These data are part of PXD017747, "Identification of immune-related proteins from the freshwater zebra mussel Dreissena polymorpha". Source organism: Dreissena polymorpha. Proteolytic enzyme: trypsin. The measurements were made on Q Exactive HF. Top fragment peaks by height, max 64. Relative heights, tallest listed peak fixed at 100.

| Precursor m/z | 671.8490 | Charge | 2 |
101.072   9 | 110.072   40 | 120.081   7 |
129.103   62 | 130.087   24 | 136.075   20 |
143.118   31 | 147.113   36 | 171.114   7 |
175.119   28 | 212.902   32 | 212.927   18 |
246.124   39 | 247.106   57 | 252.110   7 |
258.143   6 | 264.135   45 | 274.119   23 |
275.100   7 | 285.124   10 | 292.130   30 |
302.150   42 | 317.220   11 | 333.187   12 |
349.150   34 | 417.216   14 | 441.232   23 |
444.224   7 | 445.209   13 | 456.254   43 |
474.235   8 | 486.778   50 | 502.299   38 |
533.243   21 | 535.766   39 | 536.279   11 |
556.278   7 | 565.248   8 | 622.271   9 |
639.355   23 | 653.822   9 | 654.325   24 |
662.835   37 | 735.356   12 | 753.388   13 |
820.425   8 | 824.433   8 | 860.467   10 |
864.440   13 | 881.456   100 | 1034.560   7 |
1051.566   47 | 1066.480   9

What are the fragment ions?
147.113 y1+ +K, 317.220 y3+ +GI, 502.299 y5+ +GQ, 639.355 y6+ +H, 753.388 y7+ +N, 824.433 y8+ +A, 881.456 y9+ +G, 441.232 y9++, 1051.566 y11+ +GI, 292.130 b2+ +QY, 349.150 b3+ +G, 129.103 y1-H2O+, 130.087 y1-NH3+, 864.440 y9-NH3+, 274.119 b2-H2O+, 275.100 b2-NH3+, 444.224 b4-H2O+, 445.209 b4-NH3+, 1066.480 b11-NH3+, 533.243 b11-H2O++, 101.072 a1+, 264.135 a2+, 662.835 precursor-H2O++, 143.118 GI-CO internal, 171.114 GI internal, 252.110 NH internal, 110.072 H immonium, 136.075 Y immonium

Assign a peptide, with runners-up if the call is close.
  QYGIGANHGQGIK, probability 0.99

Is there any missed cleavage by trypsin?
No missed cleavages.